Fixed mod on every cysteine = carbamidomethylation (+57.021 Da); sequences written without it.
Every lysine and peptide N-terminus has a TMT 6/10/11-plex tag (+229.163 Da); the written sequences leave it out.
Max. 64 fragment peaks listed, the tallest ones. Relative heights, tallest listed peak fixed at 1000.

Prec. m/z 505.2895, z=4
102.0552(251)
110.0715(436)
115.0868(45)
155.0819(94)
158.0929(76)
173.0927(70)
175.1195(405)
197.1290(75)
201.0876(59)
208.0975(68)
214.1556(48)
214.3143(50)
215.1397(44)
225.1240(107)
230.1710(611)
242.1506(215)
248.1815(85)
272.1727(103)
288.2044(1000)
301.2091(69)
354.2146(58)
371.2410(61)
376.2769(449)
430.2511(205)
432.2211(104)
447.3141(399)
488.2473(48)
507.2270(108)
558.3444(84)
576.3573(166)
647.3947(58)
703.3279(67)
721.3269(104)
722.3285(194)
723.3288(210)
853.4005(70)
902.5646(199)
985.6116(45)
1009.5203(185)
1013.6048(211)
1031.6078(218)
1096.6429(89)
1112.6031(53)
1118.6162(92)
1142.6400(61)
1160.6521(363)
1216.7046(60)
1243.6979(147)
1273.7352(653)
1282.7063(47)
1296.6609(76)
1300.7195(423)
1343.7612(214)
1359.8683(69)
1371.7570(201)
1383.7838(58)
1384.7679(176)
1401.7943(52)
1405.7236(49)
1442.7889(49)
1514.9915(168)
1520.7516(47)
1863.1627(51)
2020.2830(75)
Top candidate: AEPEKTEGAAEAK, probability 99%
Mods: only the fixed ones; Elemental formula: C79[13C]12H151N18[15N]3O29; Calculated monoisotopic mass: 2017.1300 Da; Precursor mass error: -0.6 ppm; Explained intensity: 36%; Source protein: Brain acid soluble protein 1 (BASP1, P80723); Order not shown by the fragments: P3-K5, T6-E7
Peak labels:
376.28	y1
447.31	y2
576.36	y3
647.39	y4
301.21	b1
430.25	b2
1013.60	b5
1243.70	b7
1300.72	b8
1371.76	b9
1442.79	b10
558.34	y3-H2O
1096.64	b6-H2O
1282.71	b8-H2O
985.61	a5
1343.76	a9
102.06	imm(E)
230.17	whole tag

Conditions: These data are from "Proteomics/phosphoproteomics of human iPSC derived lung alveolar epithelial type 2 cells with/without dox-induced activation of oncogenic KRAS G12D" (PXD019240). Source organism: Homo sapiens. Digestion protease: trypsin. The spectra were recorded on Q Exactive HF-X. Fragment m/z values are singly charged equivalents where a charge could be assigned, and as recorded otherwise.